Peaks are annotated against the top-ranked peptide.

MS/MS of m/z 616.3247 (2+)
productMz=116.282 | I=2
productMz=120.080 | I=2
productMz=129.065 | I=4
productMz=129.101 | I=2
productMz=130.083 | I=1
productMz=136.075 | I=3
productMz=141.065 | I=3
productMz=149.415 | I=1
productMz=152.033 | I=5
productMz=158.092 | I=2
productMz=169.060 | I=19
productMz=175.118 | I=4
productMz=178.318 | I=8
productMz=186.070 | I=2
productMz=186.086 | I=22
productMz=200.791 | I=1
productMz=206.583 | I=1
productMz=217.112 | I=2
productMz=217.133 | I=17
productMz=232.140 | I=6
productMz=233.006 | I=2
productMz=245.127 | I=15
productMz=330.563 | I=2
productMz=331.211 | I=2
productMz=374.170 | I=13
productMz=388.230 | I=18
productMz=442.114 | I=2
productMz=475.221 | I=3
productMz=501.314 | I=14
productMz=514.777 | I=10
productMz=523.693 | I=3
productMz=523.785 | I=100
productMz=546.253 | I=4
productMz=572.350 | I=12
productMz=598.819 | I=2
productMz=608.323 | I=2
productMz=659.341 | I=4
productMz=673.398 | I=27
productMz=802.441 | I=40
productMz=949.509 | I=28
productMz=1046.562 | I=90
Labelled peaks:
y1 +R: 175.118
y2 +G: 232.140
y3 +V: 331.211
y4 +G: 388.230
y5 +I: 501.314
y6 +A: 572.350
y7 +T: 673.398
y8 +Q(deam): 802.441
y9 +F: 949.509
y10 +P: 1046.562
y10^2: 523.785
b2 +GQ: 186.086
y10-H2O^2: 514.777
b2-NH3: 169.060
a2: 158.092
internal PF-CO: 217.133
internal PF: 245.127
internal PFQ(deam): 374.170
internal PFQ(deam)T: 475.221
internal PFQ(deam)TA: 546.253
internal PFQ(deam)TAI: 659.341
imm(F): 120.080
Candidates, best first:
1. GQPFQ(deam)TAIGVGR (very strong, 99%)
Molecular formula: C54H86N16O17
Theoretical neutral mass: 1230.6357 Da
Precursor mass error: -0.7 ppm
Bonds covered: 10 of 11

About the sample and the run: Species listed for the study: Yarrowia lipolytica and Rhodotorula toruloides. The sample: strain: IFO0880; material: cells; method: label-free data-dependent acquisition, Orbitrap Fusion Lumos. Protein cleavage by trypsin. Fragmentation mode: HCD.